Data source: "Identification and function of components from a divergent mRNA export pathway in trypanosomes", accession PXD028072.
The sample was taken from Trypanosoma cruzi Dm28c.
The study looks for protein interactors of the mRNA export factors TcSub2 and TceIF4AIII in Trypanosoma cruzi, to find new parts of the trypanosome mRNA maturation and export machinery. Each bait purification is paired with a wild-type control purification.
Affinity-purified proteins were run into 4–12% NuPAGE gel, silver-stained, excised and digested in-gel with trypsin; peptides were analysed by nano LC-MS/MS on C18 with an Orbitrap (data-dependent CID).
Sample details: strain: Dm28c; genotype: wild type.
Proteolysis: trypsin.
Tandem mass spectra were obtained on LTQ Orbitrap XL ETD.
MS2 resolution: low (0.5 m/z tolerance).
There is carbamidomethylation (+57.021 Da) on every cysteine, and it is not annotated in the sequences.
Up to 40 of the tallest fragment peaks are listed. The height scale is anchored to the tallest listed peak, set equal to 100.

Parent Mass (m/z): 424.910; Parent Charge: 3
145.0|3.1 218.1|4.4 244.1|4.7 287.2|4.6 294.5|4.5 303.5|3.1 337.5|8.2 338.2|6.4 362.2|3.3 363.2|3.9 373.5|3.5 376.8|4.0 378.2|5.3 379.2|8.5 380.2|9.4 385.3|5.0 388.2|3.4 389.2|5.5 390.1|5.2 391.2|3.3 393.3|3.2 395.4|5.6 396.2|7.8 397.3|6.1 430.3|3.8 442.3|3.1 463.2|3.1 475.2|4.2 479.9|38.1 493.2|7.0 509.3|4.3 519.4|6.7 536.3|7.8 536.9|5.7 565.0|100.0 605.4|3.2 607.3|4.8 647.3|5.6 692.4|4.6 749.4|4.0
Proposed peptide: GSGIVIVGKDEAK
Match confidence: high
Calculated mass: 1271.7085 Da
Backbone bonds with an ion: 5 of 12
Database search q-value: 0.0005
Observed mass: 1271.708 Da
Identified fragments:
  145.0 b2
  218.1 y2
  396.2 b5-H2O
  430.3 y8²⁺
  479.9 y9²⁺
  565.0 y11²⁺
  647.3 y6